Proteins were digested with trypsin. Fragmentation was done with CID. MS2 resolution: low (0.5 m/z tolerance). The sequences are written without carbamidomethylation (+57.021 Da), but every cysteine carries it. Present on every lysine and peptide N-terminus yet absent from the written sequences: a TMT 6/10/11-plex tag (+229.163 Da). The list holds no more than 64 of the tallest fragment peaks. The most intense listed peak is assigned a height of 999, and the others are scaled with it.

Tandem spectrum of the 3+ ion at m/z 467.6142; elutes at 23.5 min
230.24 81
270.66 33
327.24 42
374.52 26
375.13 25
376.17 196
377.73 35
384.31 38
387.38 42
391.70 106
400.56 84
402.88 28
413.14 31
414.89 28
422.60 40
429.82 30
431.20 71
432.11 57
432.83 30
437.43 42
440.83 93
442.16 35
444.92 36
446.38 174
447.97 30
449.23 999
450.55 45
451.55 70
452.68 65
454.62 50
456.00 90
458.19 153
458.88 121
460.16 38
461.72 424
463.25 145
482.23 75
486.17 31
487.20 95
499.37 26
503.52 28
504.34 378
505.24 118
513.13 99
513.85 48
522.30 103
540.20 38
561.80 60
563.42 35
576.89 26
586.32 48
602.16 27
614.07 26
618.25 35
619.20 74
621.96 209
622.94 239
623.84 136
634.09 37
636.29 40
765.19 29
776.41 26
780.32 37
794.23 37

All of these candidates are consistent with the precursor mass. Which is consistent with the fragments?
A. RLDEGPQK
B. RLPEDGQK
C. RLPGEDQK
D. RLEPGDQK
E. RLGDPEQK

Select C (RLPGEDQK). Matched ions (b and y): 8 for A, 8 for B, 11 for C, 9 for D and 7 for E.

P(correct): 99%
Peaks accounted for: 376.17 (y1), 391.70 (b5++), 449.23 (b6++), 461.72 (precursor-H2O+++), 487.20 (y2-NH3), 504.34 (y2), 505.24 (y2 iso1), 513.13 (b7++), 619.20 (y3)